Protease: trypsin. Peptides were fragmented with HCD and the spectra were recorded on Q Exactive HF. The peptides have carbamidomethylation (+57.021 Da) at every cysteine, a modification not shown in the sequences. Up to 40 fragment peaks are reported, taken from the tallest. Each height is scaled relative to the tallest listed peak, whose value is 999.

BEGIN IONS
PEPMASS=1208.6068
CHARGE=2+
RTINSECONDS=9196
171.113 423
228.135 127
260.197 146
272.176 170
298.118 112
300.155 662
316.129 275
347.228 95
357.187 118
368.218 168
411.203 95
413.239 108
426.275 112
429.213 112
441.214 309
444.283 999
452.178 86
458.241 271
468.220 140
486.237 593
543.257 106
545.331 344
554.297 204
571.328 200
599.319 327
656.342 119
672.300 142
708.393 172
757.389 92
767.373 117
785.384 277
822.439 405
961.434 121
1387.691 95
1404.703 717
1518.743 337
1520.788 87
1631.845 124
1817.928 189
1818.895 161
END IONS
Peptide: GLEWIGEINPN(-nh3)SSTINYTPSLK (fair, 65%)
Measured neutral mass: 2415.199 Da
Ions assigned: b2 at 171.113 | internal IN at 228.135 | y2 at 260.197 | internal EW-18 at 298.118 | b3 at 300.155 | internal EW at 316.129 | y3 at 347.228 | internal LEW-18 at 411.203 | internal IGEI at 413.239 | y4-18 at 426.275 | internal LEW at 429.213 | y4 at 444.283 | a4 at 458.241 | b4-18 at 468.220 | b4 at 486.237 | y5 at 545.331 | a5 at 571.328 | b5 at 599.319 | b6 at 656.342 | y6 at 708.393 | a7 at 757.389 | b7-18 at 767.373 | b7 at 785.384 | y7 at 822.439 | y13-17 at 1387.691 | y13 at 1404.703 | y14 at 1518.743 | y15 at 1631.845